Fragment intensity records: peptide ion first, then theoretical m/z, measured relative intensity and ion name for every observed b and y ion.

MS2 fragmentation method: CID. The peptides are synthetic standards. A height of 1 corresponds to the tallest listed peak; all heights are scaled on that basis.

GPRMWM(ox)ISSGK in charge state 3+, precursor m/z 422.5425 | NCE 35
147.113:0.06 = y1|155.081:0.02 = b2|156.095:0.01 = b3^2|189.603:0.01 = y4^2|204.134:0.04 = y2
246.145:0.06 = y5^2|291.166:0.24 = y3|311.183:0.04 = b3|314.655:0.17 = b5^2|319.663:0.07 = y6^2
378.198:0.88 = y4|388.173:1.00 = b6^2|412.702:0.51 = y7^2|442.223:0.06 = b4|444.715:0.28 = b7^2
488.231:0.24 = b8^2|491.282:0.92 = y5|531.747:0.08 = b9^2|556.273:0.15 = y9^2|560.257:0.10 = b10^2
604.799:0.03 = y10^2|628.302:0.11 = b5|638.318:0.15 = y6|775.338:0.15 = b6|824.397:0.03 = y7
888.422:0.01 = b7

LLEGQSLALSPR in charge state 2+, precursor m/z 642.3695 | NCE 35
227.175:0.10 = b2|272.172:0.25 = y2|328.708:0.01 = y6^2|356.218:0.06 = b3|359.204:1.00 = y3
372.224:0.01 = y7^2|413.239:0.03 = b4|436.253:0.01 = y8^2|472.288:0.30 = y4|529.285:0.23 = y10^2
541.298:0.13 = b5|543.325:0.50 = y5|585.828:0.10 = y11^2|628.330:0.08 = b6|656.409:0.19 = y6
741.414:0.13 = b7|743.441:0.36 = y7|812.451:0.16 = b8|871.500:0.10 = y8|925.535:0.55 = b9
928.521:0.36 = y9|1012.567:0.20 = b10|1057.564:0.40 = y10|1109.620:0.01 = b11|1170.648:0.01 = y11

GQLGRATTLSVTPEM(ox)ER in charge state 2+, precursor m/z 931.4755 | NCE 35
299.171:0.01 = b3|304.162:0.01 = y2|356.193:0.05 = b4|451.197:0.27 = y3|482.724:0.03 = y8^2
512.294:0.32 = b5|539.266:0.02 = y9^2|542.809:0.05 = b11^2|580.240:0.02 = y4|583.331:0.10 = b6
589.790:0.03 = y10^2|593.333:0.02 = b12^2|640.314:0.05 = y11^2|641.859:0.03 = b13^2|675.832:0.05 = y12^2
677.292:0.34 = y5|684.379:0.08 = b7|753.883:0.09 = y13^2|778.340:0.28 = y6|782.393:0.15 = y14^2
785.426:0.16 = b8|838.935:0.22 = y15^2|844.420:0.04 = b16^2|902.965:0.12 = y16^2|964.440:0.25 = y8
985.543:0.09 = b10|1077.525:0.19 = y9|1084.611:0.49 = b11|1178.572:0.21 = y10|1185.659:1.00 = b12
1279.620:0.19 = y11|1282.711:0.02 = b13|1350.657:0.32 = y12|1411.754:0.94 = b14|1506.758:0.01 = y13
1558.789:0.06 = b15|1687.832:0.43 = b16

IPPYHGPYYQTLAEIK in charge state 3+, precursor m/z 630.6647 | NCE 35
195.123:0.01 = y3^2|211.144:0.46 = b2|260.197:0.44 = y2|287.184:0.02 = y5^2|304.663:0.01 = b5^2
308.197:0.02 = b3|333.174:0.03 = b6^2|337.708:0.03 = y6^2|381.700:0.01 = b7^2|389.239:0.11 = y3
401.737:0.08 = y7^2|460.277:0.44 = y4|463.232:0.09 = b8^2|471.260:0.04 = b4|483.269:0.14 = y8^2
544.764:0.12 = b9^2|564.800:0.15 = y9^2|573.361:0.56 = y5|608.319:0.77 = b5|608.793:0.77 = b10^2
613.327:1.00 = y10^2|641.838:0.15 = y11^2|659.317:0.34 = b11^2|665.341:0.12 = b6|674.408:0.84 = y6
710.367:0.41 = y12^2|751.377:0.22 = b13^2|762.393:0.05 = b7|802.467:0.61 = y7|925.457:0.07 = b8
965.530:0.12 = y8|1088.520:0.07 = b9|1128.594:0.03 = y9|1216.579:0.03 = b10|1225.646:0.07 = y10
1282.668:0.09 = y11|1419.727:0.01 = y12|1582.790:0.01 = y13

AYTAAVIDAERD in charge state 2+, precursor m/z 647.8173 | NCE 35
235.108:0.02 = b2|290.146:0.06 = y2|336.155:0.04 = b3|407.193:0.03 = b4|419.188:0.09 = y3
478.230:0.12 = b5|480.243:0.01 = y9^2|490.226:0.10 = y4|530.767:0.05 = y10^2|577.298:0.34 = b6
581.299:1.00 = b11^2|605.253:0.32 = y5|612.299:0.01 = y11^2|690.382:0.17 = b7|718.337:0.60 = y6
805.409:0.08 = b8|817.405:0.30 = y7|876.446:0.06 = b9|888.442:0.17 = y8|959.479:0.08 = y9
1005.489:0.07 = b10|1060.527:0.09 = y10|1161.590:0.01 = b11

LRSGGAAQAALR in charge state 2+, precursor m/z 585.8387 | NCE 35
175.119:0.15 = y1|270.192:0.15 = b2|288.203:0.09 = y2|307.174:0.03 = b7^2|315.190:0.01 = y6^2
350.709:0.02 = y7^2|357.224:0.04 = b3|359.240:0.05 = y3|371.204:0.07 = b8^2|379.219:0.01 = y8^2
406.722:0.12 = b9^2|414.246:0.03 = b4|430.277:0.11 = y4|442.241:0.10 = b10^2|451.246:0.02 = y10^2
471.267:0.02 = b5|498.783:0.02 = b11^2|529.297:0.05 = y11^2|542.305:0.09 = b6|558.336:0.10 = y5
613.342:0.07 = b7|629.373:0.19 = y6|700.410:0.10 = y7|741.400:0.15 = b8|757.432:0.08 = y8
812.437:0.14 = b9|814.453:0.26 = y9|883.474:0.44 = b10|901.485:1.00 = y10|996.559:0.41 = b11
1057.586:0.01 = y11

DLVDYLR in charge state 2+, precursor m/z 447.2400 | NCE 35
175.119:0.03 = y1|229.118:0.49 = b2|288.203:0.03 = y2|328.187:0.28 = b3|333.184:0.05 = y5^2
389.727:0.01 = y6^2|451.266:0.03 = y3|566.293:0.66 = y4|606.277:0.02 = b5|665.362:1.00 = y5
719.361:0.03 = b6|778.446:0.01 = y6

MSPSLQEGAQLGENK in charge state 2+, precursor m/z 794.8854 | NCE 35
261.156:0.02 = y2|316.133:0.01 = b3|380.203:0.01 = y7^2|390.198:0.01 = y3|403.165:0.01 = b4
447.220:0.07 = y4|473.235:0.01 = y9^2|516.249:0.02 = b5|537.265:0.01 = y10^2|560.304:0.06 = y5
593.807:0.01 = y11^2|637.323:0.01 = y12^2|644.307:0.03 = b6|685.849:1.00 = y13^2|688.362:0.05 = y6
729.365:0.04 = y14^2|759.400:0.03 = y7|773.350:0.05 = b7|816.421:0.11 = y8|830.371:0.01 = b8
901.408:0.03 = b9|945.464:0.10 = y9|1029.467:0.04 = b10|1073.522:0.11 = y10|1142.551:0.06 = b11
1186.606:0.03 = y11|1199.573:0.02 = b12|1273.638:0.01 = y12|1328.615:0.03 = b13|1370.691:0.02 = y13
1442.658:0.01 = b14|1457.723:0.01 = y14

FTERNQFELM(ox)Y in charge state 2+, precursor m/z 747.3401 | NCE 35
249.123:0.01 = b2|329.117:0.25 = y2|378.166:0.02 = b3|388.688:0.01 = b6^2|442.201:0.20 = y3
462.222:0.01 = b7^2|526.743:0.02 = b8^2|534.267:0.05 = b4|558.761:0.01 = y8^2|571.243:0.06 = y4
583.285:0.21 = b9^2|623.282:0.02 = y9^2|648.310:0.44 = b5|656.803:1.00 = b10^2|673.806:0.02 = y10^2
718.312:0.12 = y5|776.369:0.14 = b6|846.370:0.02 = y6|923.437:0.26 = b7|960.413:0.03 = y7
1052.480:0.41 = b8|1116.514:0.02 = y8|1165.564:0.41 = b9|1245.557:0.02 = y9|1312.599:0.01 = b10

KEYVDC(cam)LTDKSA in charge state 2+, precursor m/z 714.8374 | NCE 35
258.145:0.11 = b2|305.182:0.17 = y3|398.171:0.01 = b6^2|420.209:0.09 = y4|421.208:0.11 = b3
455.203:0.01 = y8^2|505.237:0.02 = b8^2|520.277:0.28 = b4|521.257:0.23 = y5|562.750:0.01 = b9^2
586.269:0.01 = y10^2|626.798:0.14 = b10^2|634.341:0.11 = y6|635.304:0.86 = b5|650.790:0.03 = y11^2
670.314:0.70 = b11^2|794.371:0.78 = y7|795.334:0.37 = b6|908.418:0.46 = b7|909.398:0.58 = y8
1008.467:0.19 = y9|1009.466:0.58 = b8|1124.493:1.00 = b9|1171.530:0.44 = y10|1252.588:0.27 = b10
1300.573:0.37 = y11|1339.620:0.01 = b11